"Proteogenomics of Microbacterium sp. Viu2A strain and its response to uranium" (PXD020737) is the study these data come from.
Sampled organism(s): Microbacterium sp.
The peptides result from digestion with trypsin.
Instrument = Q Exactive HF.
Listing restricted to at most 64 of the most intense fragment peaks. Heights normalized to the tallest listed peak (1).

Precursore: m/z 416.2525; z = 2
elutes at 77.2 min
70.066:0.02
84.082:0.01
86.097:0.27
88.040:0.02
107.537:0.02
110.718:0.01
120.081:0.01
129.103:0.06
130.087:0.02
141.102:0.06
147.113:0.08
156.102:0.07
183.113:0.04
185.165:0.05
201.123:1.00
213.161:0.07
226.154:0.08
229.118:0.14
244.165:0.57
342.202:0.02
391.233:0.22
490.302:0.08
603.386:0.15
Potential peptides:
1. DIIVFPK	high
Modifications: none
Molecular formula: C41H66N8O10
Cleavages seen: 5 of 6
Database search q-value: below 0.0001
Observed mass: 830.490 Da
Order not shown by the fragments: D1-I2
Matched peaks:
70.066	imm P
84.082	imm K-NH3
86.097	imm L/I
88.040	a1
120.081	imm F
129.103	y1-H2O
130.087	y1-NH3
147.113	y1
185.165	internal-IV-CO
201.123	a2
213.161	internal-IV
226.154	y2-H2O
229.118	b2
244.165	y2
342.202	b3
391.233	y3
490.302	y4
603.386	y5